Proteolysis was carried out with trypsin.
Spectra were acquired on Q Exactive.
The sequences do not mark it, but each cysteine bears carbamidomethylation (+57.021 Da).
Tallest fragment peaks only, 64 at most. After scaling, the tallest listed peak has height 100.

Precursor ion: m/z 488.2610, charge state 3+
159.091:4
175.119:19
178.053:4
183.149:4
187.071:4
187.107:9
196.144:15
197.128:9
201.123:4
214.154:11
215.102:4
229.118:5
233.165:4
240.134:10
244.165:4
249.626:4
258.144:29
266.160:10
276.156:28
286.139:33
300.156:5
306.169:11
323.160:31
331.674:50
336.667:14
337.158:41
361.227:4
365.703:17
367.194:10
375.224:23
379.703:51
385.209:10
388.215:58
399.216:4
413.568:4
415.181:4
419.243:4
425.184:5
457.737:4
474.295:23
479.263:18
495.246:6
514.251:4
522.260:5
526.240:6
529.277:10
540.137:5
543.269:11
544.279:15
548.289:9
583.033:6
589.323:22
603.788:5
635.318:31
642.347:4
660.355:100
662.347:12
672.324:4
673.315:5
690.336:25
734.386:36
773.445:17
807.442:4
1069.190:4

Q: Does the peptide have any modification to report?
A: No modification to report.

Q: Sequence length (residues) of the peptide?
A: Residue count: 12.

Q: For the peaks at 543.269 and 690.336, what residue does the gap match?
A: The distance between the peaks is 147.067, which fits the residue mass of phenylalanine (F), 147.068.

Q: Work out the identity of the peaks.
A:
* 660.355 = y6
* 337.158 = b5-NH3++
* 286.139 = ADV internal
* 258.144 = y2-H2O
* 276.156 = y2
* 690.336 = b5
* 375.224 = y3
* 474.295 = y4
* 589.323 = y5
* 773.445 = y7
* 336.667 = b5-H2O++
* 543.269 = b4
* 266.160 = b2
* 385.209 = ADVV internal
* 526.240 = b4-NH3
* 495.246 = b8++
* 673.315 = b5-NH3
* 300.156 = IAD internal
* 425.184 = YNF internal
* 642.347 = y6-H2O
* 672.324 = b5-H2O

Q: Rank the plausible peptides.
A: HKYNFIADVVEK (almost certain)

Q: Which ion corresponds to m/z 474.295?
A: What appears at m/z 474.295 is y4, namely the last 4 residues (VVEK), charge 1+.

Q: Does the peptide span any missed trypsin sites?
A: It contains 1, located after K2.